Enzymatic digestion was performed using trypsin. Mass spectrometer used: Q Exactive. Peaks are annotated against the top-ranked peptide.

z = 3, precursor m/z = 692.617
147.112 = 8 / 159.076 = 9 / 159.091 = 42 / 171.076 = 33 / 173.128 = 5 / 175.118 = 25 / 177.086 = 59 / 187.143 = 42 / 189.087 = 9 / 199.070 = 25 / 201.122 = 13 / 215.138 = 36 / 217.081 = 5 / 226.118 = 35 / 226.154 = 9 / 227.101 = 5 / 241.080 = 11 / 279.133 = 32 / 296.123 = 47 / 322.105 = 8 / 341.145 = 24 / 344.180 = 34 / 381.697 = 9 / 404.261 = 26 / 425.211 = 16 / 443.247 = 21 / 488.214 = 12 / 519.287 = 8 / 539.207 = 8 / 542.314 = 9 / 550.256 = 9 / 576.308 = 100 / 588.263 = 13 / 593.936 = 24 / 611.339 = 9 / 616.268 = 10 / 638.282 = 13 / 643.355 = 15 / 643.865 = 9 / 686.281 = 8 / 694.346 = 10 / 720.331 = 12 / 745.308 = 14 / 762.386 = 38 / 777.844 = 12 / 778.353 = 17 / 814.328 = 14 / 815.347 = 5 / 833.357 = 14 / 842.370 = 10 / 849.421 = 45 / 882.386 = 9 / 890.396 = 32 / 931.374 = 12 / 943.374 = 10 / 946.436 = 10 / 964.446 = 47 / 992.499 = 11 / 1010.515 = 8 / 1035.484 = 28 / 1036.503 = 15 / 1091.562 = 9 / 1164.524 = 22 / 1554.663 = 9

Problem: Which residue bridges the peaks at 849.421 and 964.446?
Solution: The gap equals 115.025 and corresponds to aspartate (D), which has a residue mass of 115.027.

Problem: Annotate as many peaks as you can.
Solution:
ion	m/z
y1 +R	175.118
y3 +TK	404.261
y4 +D	519.287
y5 +G	576.308
y6 +W	762.386
y6^2+	381.697
y7 +S	849.421
y7^2+	425.211
y8 +D	964.446
y9 +A	1035.484
y10 +E	1164.524
y12^2+ +FQ	720.331
y13 +D	1554.663
y13^2+	777.844
y15^2+ +PQ	890.396
y15^3+	593.936
y8-H2O	946.436
y11-NH3^2+	638.282
y14-NH3^2+	833.357
b2-H3PO4	199.070
b3-H3PO4	296.123
b5-H3PO4	539.207
b6-H3PO4	686.281
b7-H3PO4	814.328
b8-H3PO4	943.374
internal DT-CO	189.087
internal DT	217.081
internal PQ	226.118
internal EP	227.101
internal PQD	341.145
internal PQDF	488.214
internal PQDFQ	616.268
internal PQDFQE	745.308
immonium W	159.091

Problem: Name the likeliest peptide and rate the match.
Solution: S[Phospho]EPQDFQEADSWGDTKR, probability 99%